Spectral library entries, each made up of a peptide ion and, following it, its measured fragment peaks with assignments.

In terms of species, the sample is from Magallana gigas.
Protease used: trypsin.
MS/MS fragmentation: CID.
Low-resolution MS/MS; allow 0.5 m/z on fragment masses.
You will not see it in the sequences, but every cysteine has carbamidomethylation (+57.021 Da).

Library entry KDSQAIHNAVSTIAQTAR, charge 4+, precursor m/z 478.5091
200.11/3
201.09/4
246.15/4 (y2)
264.81/7
273.74/10 (y5++)
299.28/4
330.40/3
347.30/13 (y3)
372.21/3
378.89/5
385.23/4
412.30/7
441.09/3
443.22/3
446.78/6
450.05/35
450.66/5
456.09/19 (b13+++)
457.25/19
458.25/13
460.46/4
461.24/7
462.20/3
463.00/3
465.27/21
466.57/5
467.37/6
469.71/100
472.01/6
514.27/5
522.36/4
528.25/10 (y5-H2O)
529.27/5
532.80/6
546.24/25 (y5)
547.20/6 (y5 iso1)
550.22/6
553.90/18
554.90/3
556.11/9 (b16+++)
561.46/3
567.13/3
576.47/4
580.86/3
600.25/5
604.75/5
608.98/4
616.51/6
617.98/31 (b12-H2O++)
618.84/3
623.40/19
624.29/4
626.94/56 (b12++)
627.83/6
635.49/3
637.32/4
643.40/6 (b6)
659.72/4
660.49/4
674.54/18 (b13-H2O++)
683.54/69 (b13++)
684.37/10
719.02/11 (b14++)
756.39/13
How sure: 90%

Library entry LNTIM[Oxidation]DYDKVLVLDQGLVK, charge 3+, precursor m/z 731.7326
568.95/67
591.33/29
599.45/29
605.52/35 (b10++)
608.47/36
616.37/51
617.63/21
648.00/31
654.13/28
655.16/32
659.35/89 (y6)
660.39/44 (y6 iso1)
661.70/41
662.50/48
664.75/21
665.54/35
678.59/21
688.54/44
697.60/53
702.54/23 (b12-H2O++)
703.45/34
705.72/22
706.40/24
710.02/21
711.39/47 (b12++)
712.21/33
713.28/23
714.31/79
715.45/46
716.31/21
720.35/79
721.51/31
723.15/100
724.04/37
768.18/46 (b13++)
772.57/99 (y7)
773.48/49 (y7 iso1)
817.85/23
825.59/28 (b14++)
846.66/31
855.06/22
856.55/24
861.25/39
871.37/87 (y8)
872.50/74
877.16/23
889.12/29
894.33/29
917.19/22
918.26/22 (b16++)
923.83/31
960.80/22
966.20/24
974.36/21
975.27/67
983.73/70 (y17++)
984.60/55
985.78/21
997.30/58
1016.41/56
1017.73/26
1024.22/81 (b18++)
1025.16/55
1087.54/24
How sure: 99%

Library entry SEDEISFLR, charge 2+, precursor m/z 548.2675
217.10/17 (b2)
288.27/11 (y2)
332.29/12 (b3)
433.72/20
435.43/27 (y3)
443.32/10
451.56/14
460.63/10
461.28/24 (b4)
489.43/18
501.51/19
522.35/94 (y4)
525.49/17
526.37/14
527.25/10
529.42/22
530.29/28
531.40/15
532.46/12
534.13/13
535.40/12
536.37/42
537.68/49
538.61/56
539.37/100 (parent-H2O++)
540.92/24
556.29/15 (b5-H2O)
574.33/34 (b5)
575.64/17
590.35/16
606.48/10
607.31/14
608.83/13
611.67/23
616.12/49
620.27/33
629.49/22
630.29/13
635.46/33 (y5)
636.67/21
643.03/23
649.15/18
656.30/14
657.07/14
661.34/16 (b6)
662.71/24
663.48/11
665.26/11
668.22/82
672.06/10
673.02/33
680.99/13
689.55/19
699.58/38
700.69/15
706.11/85
707.13/31
721.56/10
729.51/33
764.54/16 (y6)
813.26/11
833.50/10
835.50/14
879.49/81 (y7)
How sure: 99%